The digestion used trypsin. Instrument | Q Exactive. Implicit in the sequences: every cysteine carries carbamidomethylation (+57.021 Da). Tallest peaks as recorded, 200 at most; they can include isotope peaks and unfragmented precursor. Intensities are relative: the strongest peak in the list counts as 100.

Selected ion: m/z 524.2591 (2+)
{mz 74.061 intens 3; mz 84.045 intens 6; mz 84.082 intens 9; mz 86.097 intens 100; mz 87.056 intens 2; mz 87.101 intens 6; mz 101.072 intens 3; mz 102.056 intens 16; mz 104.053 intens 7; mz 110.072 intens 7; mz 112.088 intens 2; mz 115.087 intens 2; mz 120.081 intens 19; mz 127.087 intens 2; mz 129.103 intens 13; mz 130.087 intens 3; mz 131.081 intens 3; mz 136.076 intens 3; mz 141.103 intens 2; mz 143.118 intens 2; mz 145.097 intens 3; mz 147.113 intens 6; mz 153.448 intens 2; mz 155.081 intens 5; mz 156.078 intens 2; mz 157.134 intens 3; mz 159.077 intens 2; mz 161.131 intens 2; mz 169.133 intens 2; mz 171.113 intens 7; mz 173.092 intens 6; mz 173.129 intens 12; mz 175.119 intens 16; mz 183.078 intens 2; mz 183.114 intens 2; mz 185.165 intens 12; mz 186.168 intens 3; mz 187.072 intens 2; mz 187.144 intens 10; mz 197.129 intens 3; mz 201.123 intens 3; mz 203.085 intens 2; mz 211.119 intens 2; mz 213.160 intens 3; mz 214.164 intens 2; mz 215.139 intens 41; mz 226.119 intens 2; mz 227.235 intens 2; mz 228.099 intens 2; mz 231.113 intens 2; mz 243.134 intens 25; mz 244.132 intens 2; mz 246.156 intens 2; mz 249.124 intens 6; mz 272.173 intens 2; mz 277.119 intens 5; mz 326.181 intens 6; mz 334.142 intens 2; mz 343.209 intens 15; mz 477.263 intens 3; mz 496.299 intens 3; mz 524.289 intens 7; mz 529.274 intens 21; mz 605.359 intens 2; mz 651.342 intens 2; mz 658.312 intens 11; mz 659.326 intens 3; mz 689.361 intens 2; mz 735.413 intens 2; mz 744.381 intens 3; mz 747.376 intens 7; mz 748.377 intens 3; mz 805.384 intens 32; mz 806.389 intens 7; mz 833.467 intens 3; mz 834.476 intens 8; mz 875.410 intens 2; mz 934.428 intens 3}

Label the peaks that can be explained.
- y1 +R, 175.119
- y2 +A, 246.156
- y3 +P, 343.209
- y5 +GE, 529.274
- y6 +E, 658.312
- y7 +F, 805.384
- y8 +E, 934.428
- b2 +LE, 243.134
- y3-NH3, 326.181
- a2, 215.139
- EG-CO internal, 159.077
- EG internal, 187.072
- EF-CO internal, 249.124
- EF internal, 277.119
- FEG internal, 334.142
- imm E-H2O, 84.045
- imm L/I, 86.097
- imm E, 102.056
- imm R-NH3, 112.088
- imm F, 120.081
- imm L/I iso1, 87.101
- y7 iso1, 806.389

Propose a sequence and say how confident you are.
1. LEFEGEPAR - 0.99